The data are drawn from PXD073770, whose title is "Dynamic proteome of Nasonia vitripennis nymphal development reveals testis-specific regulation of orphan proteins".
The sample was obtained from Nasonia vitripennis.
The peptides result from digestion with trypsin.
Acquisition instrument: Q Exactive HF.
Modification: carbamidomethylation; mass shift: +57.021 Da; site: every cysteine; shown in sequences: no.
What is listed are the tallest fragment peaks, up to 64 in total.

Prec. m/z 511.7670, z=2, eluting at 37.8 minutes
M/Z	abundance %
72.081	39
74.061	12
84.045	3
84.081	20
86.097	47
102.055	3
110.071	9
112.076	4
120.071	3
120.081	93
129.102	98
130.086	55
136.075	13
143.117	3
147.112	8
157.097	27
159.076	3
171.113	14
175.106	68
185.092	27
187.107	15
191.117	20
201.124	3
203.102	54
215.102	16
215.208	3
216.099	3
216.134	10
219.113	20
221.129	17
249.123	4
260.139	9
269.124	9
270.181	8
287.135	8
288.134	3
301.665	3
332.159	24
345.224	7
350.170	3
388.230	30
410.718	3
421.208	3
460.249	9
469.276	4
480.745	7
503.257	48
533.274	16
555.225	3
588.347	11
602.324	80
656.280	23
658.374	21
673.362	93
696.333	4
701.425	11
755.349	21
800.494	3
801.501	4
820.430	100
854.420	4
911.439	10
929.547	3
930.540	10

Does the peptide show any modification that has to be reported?
The answer is no.

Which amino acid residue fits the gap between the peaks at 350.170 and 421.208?
Gap: 71.038 | Match: alanine (A) | Residue mass: 71.037

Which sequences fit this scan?
TTFAVDNVR
Confidence: confident

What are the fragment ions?
388.230 → y3 +NVR
503.257 → y4 +D
602.324 → y5 +V
301.665 → y5^2
673.362 → y6 +A
820.430 → y7 +F
410.718 → y7^2
203.102 → b2 +TT
350.170 → b3 +F
421.208 → b4 +A
185.092 → b2-H2O
332.159 → b3-H2O
74.061 → a1
175.106 → a2
143.117 → internal AV-CO
171.113 → internal AV
187.107 → internal VD-CO
191.117 → internal FA-CO
215.102 → internal VD
219.113 → internal FA
221.129 → internal TF-CO
249.123 → internal TF
72.081 → immonium V
120.081 → immonium F
Probably mixed in: SKGGTAVEVIKDAVR/3 at m/z 510.63, with b2 216.134, y3 345.224, y4 460.249, y5 588.347, y6 701.425, y7 800.494